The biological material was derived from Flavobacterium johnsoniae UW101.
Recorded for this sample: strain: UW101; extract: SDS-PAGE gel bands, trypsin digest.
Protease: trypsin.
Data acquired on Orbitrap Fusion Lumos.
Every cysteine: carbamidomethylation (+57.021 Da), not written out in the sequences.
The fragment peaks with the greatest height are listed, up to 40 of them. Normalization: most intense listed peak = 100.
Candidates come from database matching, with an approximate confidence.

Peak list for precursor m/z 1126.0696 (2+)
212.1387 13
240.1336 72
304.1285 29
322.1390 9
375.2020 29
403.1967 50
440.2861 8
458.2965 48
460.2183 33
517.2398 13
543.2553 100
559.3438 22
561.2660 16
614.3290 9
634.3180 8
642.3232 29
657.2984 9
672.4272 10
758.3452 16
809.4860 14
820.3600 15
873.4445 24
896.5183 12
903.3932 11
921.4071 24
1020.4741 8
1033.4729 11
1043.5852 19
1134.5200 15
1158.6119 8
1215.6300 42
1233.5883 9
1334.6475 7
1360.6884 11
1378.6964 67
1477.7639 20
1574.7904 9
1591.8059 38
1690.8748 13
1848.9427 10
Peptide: [Delta:H(2)C(2)]-GGVYGTVNVYGDFSHLTPTIK
Probability correct: 90%
Mods: an acetaldehyde adduct on the N-terminus
Calculated mass: 2250.1321 Da
Mass error: -3.3 ppm
Explained intensity: 83%
Cleavages seen: 15 of 20
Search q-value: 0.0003
From protein: RagB/SusD domain protein (Fjoh_0404, A5FMX2)
Residues: 313-333
Protein's organism: Flavobacterium johnsoniae
Precursor neutral mass: 2250.125 Da
Residues whose order the peaks leave open: G1-V3, P18-K21
Matched peaks: y4 at 458.2965; y5 at 559.3438; y6 at 672.4272; y7 at 809.4860; y8 at 896.5183; y9 at 1043.5852; y10 at 1158.6119; y11 at 1215.6300; y12 at 1378.6964; y13 at 1477.7639; y14 at 1591.8059; y15 at 1690.8748; y17 at 1848.9427; b3 at 240.1336; b4 at 403.1967; b5 at 460.2183; b6 at 561.2660; b9 at 873.4445; y4-H2O at 440.2861; y12-H2O at 1360.6884; y14-NH3 at 1574.7904; b6-H2O at 543.2553; b7-H2O at 642.3232; a3 at 212.1387; a4 at 375.2020; YGT-H2O internal at 304.1285; YGT internal at 322.1390